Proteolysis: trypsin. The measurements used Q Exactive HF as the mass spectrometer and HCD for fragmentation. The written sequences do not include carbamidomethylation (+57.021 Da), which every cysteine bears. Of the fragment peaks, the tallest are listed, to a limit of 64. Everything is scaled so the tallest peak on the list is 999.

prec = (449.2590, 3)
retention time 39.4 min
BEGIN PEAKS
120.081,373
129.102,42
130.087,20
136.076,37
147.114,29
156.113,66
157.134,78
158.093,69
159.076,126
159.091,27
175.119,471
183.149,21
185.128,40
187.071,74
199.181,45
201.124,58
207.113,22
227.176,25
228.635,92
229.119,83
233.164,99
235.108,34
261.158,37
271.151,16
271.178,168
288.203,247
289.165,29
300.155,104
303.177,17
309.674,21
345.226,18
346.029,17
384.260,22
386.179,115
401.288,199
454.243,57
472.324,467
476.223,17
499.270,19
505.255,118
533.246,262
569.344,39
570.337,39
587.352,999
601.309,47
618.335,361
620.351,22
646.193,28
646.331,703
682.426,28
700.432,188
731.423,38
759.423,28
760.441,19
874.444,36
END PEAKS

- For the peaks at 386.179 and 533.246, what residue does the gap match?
  Spacing 147.067 -> phenylalanine (F), residue mass 147.068.

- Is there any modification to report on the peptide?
  No, there is none to report.

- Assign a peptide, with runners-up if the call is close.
  GGRDFLIDAILR - 0.99

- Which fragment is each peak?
  imm F 120.081 | internal-AI-CO 157.134 | y1-NH3 158.093 | internal-DA-CO 159.076 | y1 175.119 | internal-AI 185.128 | internal-DA 187.071 | internal-LI-CO 199.181 | internal-ID-CO 201.124 | internal-LI 227.176 | internal-ID 229.119 | internal-FL-CO 233.164 | internal-FL 261.158 | b3 271.151 | y2-NH3 271.178 | y2 288.203 | internal-IDA 300.155 | y3-NH3 384.260 | b4 386.179 | y3 401.288 | y4 472.324 | internal-GRDF 476.223 | a5 505.255 | b5 533.246 | y5-H2O 569.344 | y5 587.352 | a6 618.335 | b6 646.331 | y6-H2O 682.426 | y6 700.432 | b8 874.444

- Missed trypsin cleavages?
  1 missed: after R3.